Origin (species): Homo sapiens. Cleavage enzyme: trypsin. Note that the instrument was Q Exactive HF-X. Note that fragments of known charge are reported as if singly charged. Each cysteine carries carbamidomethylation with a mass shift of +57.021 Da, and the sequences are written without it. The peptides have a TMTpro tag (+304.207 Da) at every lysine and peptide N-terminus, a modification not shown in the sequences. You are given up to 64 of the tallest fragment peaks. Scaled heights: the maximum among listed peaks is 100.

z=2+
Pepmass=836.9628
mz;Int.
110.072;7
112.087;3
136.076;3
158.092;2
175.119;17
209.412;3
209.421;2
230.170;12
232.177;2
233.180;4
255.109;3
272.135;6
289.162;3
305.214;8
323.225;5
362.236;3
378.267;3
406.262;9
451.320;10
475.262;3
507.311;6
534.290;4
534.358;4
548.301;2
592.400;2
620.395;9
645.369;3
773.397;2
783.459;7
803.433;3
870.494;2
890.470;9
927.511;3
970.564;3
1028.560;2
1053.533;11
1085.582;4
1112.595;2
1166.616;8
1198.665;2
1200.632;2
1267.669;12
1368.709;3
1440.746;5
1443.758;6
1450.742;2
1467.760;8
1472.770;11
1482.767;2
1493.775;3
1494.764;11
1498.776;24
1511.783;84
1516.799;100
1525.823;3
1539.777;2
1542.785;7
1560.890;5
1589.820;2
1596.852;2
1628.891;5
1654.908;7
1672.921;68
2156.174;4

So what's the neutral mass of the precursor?
1671.911 Da [(m/z − 1.00728) × 2].

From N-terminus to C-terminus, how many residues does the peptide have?
A total of 13 residues.

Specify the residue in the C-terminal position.
R = arginine.

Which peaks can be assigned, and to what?
| m/z | ion |
|---|---|
| 175.119 | y1+ +R |
| 289.162 | y2+ +N |
| 475.262 | y4+ +SV |
| 645.369 | y6+ +GL |
| 803.433 | y8+ +GT |
| 890.470 | y9+ +S |
| 1053.533 | y10+ +Y |
| 1166.616 | y11+ +L |
| 1267.669 | y12+ +T |
| 406.262 | b1+ +T |
| 507.311 | b2+ +T |
| 620.395 | b3+ +L |
| 783.459 | b4+ +Y |
| 870.494 | b5+ +S |
| 927.511 | b6+ +G |
| 1028.560 | b7+ +T |
| 1085.582 | b8+ +G |
| 1198.665 | b9+ +L |
| 158.092 | y1-NH3+ |
| 272.135 | y2-NH3+ |
| 378.267 | a1+ |
| 592.400 | a3+ |
| 1672.921 | precursor+ |
| 112.087 | imm R-NH3 |
| 136.076 | imm Y |
| 305.214 | cleaved tag |

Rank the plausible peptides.
TTLYSGTGLSVNR
Confidence: almost certain, 99%
Lower-ranked matches: -

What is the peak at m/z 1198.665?
m/z 1198.665 = b9+; the first 9 residues (TTLYSGTGL), charge 1+.

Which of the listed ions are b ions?
b1, b2, b3, b4, b5, b6, b7, b8 and b9.

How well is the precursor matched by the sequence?
That is an error of -0.4 ppm, since the calculated m/z is 836.9631.